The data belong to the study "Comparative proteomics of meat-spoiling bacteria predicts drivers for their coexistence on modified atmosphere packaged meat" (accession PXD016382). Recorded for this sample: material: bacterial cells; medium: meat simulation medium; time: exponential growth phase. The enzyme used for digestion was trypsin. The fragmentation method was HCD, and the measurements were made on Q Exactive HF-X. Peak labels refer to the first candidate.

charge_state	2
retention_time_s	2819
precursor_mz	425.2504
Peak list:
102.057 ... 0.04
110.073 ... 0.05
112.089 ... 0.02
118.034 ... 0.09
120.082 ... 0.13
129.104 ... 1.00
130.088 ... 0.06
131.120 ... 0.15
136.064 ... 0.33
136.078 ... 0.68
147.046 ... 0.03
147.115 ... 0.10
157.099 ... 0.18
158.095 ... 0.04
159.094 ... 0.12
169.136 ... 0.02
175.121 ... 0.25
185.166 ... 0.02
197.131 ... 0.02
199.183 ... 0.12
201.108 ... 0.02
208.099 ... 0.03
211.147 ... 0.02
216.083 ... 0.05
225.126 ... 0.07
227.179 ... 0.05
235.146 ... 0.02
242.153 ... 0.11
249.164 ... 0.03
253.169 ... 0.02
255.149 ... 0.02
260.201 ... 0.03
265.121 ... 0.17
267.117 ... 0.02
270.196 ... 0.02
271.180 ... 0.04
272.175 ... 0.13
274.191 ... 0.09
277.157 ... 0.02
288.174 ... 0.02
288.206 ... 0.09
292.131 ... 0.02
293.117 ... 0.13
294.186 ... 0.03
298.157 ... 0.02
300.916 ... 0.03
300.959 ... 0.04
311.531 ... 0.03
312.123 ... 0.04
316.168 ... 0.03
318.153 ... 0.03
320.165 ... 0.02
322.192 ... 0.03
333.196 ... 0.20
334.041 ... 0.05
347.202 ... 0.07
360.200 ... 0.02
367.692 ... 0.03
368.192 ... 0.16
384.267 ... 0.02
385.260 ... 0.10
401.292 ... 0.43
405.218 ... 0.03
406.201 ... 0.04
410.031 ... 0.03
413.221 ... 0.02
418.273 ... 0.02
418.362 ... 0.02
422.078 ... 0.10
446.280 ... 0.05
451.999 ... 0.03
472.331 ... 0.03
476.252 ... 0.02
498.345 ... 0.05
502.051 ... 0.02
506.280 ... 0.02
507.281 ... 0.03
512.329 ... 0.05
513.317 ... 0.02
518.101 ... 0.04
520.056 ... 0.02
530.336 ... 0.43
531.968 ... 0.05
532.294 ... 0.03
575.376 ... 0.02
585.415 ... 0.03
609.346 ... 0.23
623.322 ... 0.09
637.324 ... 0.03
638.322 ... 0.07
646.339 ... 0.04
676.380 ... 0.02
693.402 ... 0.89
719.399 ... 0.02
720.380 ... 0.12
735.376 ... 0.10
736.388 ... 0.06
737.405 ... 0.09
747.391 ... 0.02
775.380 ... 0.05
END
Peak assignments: 175.121 y1; 288.206 y2; 401.292 y3; 530.336 y4; 693.402 y5; 347.202 y5^2; 157.099 b2; 320.165 b3; 158.095 y1-17; 270.196 y2-18; 271.180 y2-17; 384.267 y3-17; 512.329 y4-18; 676.380 y5-17; 129.104 a2; 199.183 LL-28 internal; 227.179 LL internal; 265.121 YE-28 internal; 293.117 YE internal; 406.201 YEL internal; 102.057 immonium E; 112.089 immonium R-17; 136.078 immonium Y
Top candidate: GVYELLR
How sure: 98%
PTMs: none
Elemental formula: C39H64N10O11
Calculated monoisotopic mass: 848.4756 Da
Share of listed intensity explained: 53%
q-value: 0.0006
Neutral mass: 848.486 Da